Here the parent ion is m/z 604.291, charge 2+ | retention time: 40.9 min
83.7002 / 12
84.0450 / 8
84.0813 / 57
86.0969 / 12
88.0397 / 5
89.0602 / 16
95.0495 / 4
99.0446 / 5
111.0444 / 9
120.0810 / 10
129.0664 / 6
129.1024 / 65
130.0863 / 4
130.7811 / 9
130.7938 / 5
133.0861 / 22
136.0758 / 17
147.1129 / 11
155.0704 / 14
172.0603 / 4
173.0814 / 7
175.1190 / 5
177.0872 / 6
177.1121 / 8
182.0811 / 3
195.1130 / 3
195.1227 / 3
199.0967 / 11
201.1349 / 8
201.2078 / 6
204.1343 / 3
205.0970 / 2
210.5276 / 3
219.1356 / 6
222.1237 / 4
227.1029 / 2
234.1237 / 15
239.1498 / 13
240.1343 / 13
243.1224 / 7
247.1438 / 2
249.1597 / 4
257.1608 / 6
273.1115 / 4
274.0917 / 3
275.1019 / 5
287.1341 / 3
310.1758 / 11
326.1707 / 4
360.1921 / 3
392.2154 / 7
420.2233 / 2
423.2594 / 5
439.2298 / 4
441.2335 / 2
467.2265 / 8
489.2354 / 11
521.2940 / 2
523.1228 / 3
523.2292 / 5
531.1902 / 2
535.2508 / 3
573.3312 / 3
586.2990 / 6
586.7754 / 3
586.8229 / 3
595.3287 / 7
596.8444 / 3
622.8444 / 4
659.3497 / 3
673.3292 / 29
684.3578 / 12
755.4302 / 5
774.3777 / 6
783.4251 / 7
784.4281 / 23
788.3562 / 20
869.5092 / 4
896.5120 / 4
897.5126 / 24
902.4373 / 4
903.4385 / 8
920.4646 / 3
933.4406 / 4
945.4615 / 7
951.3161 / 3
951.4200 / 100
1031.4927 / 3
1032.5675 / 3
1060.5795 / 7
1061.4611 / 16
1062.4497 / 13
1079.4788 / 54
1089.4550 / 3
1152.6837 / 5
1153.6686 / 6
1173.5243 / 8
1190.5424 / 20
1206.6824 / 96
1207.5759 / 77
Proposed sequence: KQYDSFTYR
Estimated confidence: 99%
Runners-up: none
Modifications: none | Elemental formula: C55H78N14O17 | Theoretical neutral mass: 1206.5669 Da | Matched intensity: 41% | Cleavages seen: 7 of 8 | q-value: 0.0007 | Source protein: Transmembrane emp24 domain-containing protein 3 (TMED3, Q9Y3Q3) | Protein's organism: Homo sapiens | Stretches of unproven order: T7-Y8
Fragment ions: 84.0450 (Q-NH3 immonium); 84.0813 (K-NH3 immonium); 88.0397 (D immonium); 120.0810 (F immonium); 136.0758 (Y immonium); 175.1190 (y1); 239.1498 (b2-H2O); 240.1343 (b2-NH3); 257.1608 (b2); 420.2233 (b3); 439.2298 (y3); 535.2508 (b4); 586.2990 (y4); 673.3292 (y5); 788.3562 (y6); 951.4200 (y7); 1061.4611 (y8-H2O); 1062.4497 (y8-NH3); 1079.4788 (y8); 1207.5759 (parent)

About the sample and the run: Species of origin: Homo sapiens. Sample conditions: material: lung tumor tissue; clinical group: non-small cell lung carcinoma; extract: MHC class I immunoprecipitation (W6/32), eluted peptides. A protease was not used on the sample before the peptides were measured. Instrument | orbitrap.